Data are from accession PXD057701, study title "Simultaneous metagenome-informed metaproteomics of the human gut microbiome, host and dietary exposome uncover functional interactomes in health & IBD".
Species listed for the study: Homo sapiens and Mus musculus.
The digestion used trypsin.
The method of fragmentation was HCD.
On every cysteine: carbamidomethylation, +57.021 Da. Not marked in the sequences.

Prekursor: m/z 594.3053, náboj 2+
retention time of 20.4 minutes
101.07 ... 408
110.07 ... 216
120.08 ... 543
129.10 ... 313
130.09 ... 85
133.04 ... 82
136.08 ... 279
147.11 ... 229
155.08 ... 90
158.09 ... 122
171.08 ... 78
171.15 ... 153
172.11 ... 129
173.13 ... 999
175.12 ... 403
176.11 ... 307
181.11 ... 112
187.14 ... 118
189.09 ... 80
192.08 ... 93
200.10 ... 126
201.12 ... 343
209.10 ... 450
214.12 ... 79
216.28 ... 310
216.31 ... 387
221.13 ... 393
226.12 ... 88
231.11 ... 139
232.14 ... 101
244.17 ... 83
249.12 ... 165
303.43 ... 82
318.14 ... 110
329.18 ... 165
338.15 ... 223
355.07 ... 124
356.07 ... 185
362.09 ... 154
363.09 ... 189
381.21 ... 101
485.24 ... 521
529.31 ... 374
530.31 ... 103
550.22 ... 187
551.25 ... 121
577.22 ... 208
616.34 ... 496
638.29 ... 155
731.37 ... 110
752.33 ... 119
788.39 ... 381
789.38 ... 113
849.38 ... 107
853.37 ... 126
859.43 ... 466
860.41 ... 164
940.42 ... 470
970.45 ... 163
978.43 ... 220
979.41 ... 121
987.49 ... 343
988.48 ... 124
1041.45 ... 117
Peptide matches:
1. TVQAGDSPSAVR (prob. 0.99)
Modifications: none; Calculated monoisotopic mass: 1186.5942 Da; Error: +1.5 ppm; Explained intensity: 35%; Source protein: Cadherin-related family member 5 (Cdhr5, Q8VHF2); Residues: 747-758; Observed mass: 1186.596 Da
Ion assignments:
imm Q 101.07
y1-NH3 158.09
a2 173.13
y1 175.12
b2 201.12
y10-H2O²⁺ 485.24
y5 529.31
y6 616.34
y7 731.37
y8 788.39
y9 859.43
y10 987.49